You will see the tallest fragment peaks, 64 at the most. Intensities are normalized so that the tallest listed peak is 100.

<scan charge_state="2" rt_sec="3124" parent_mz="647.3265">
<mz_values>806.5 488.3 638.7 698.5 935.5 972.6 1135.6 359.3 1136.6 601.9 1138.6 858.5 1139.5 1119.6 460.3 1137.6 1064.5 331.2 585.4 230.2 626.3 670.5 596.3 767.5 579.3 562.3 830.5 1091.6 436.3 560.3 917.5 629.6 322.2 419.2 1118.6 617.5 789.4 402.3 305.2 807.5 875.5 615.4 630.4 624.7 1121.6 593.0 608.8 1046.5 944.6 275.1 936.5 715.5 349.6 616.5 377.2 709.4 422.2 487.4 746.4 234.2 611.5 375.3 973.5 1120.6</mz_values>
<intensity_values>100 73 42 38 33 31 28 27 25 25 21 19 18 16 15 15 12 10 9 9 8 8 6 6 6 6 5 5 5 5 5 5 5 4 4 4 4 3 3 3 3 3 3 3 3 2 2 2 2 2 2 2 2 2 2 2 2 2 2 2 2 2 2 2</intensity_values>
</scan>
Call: [TMT6plex]-EEPLC[Carbamidomethyl]NFR
Conf.: near certain, 99%
Also possible: none
Chemical formula: C53[13C]4H89N14[15N]O17S; Calculated mass: 1292.6386 Da; Precursor mass error: -0.1 ppm; Intensity explained: 67%; Backbone bonds with an ion: 7 of 7; Protein match: Gem-associated protein 5 (GEMIN5, Q8TEQ6); Position in protein: 672-679; Neutral mass: 1292.638 Da; Residues whose order the peaks leave open: none
Identified fragments: y2-NH3 = 305.2, y2 = 322.2, a1 = 331.2, b1 = 359.3, y3-NH3 = 419.2, y3 = 436.3, a2 = 460.3, b2 = 488.3, y4-NH3 = 579.3, b3 = 585.4, y4 = 596.3, parent-H2O++ = 638.7, a4 = 670.5, b4 = 698.5, y6-NH3 = 789.4, y6 = 806.5, y6 isotope = 807.5, a5 = 830.5, b5 = 858.5, y7-H2O = 917.5, y7 = 935.5, y7 isotope = 936.5, a6 = 944.6, b6 = 972.6, b6 isotope = 973.5, a7 = 1091.6, b7 = 1119.6, b7 isotope = 1120.6

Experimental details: Sample source (organism): Homo sapiens. Digestion enzyme: trypsin. MS instrument: Orbitrap Fusion Lumos | fragmentation: CID. Fragment m/z values are accurate only to about 0.5.